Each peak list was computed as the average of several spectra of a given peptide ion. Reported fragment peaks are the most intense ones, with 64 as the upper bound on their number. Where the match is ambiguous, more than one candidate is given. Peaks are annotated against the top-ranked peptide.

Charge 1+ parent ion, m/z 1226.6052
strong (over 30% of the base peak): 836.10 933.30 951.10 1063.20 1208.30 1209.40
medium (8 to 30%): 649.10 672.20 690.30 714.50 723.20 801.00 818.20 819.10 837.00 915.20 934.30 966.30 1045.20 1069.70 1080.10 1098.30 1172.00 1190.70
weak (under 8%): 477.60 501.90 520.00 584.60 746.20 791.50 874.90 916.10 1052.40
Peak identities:
y7+	836.10
parent-H2O+	1208.30
b8+	933.30
y8+	951.10
b9-NH3+	1063.20
b7+	819.10
y7+ isotope	837.00
y6+	723.20
b9+	1080.10
b7-H2O+	801.00
b6+	690.30
y7-H2O+	818.20
b8-H2O+	915.20
b6-H2O+	672.20
y5-NH3+	649.10
b8+ isotope	934.30
b8-H2O+ isotope	916.10
Peptide candidates:
* FKDLGEENFK: very strong
Mods: none
Calculated mass: 1225.5979 Da
Bonds covered: 7 of 9
Order not shown by the fragments: F1-K2, G5-E6

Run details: Biological source: Homo sapiens. Fragmentation | CID. MS2 resolution: low (0.5 m/z tolerance).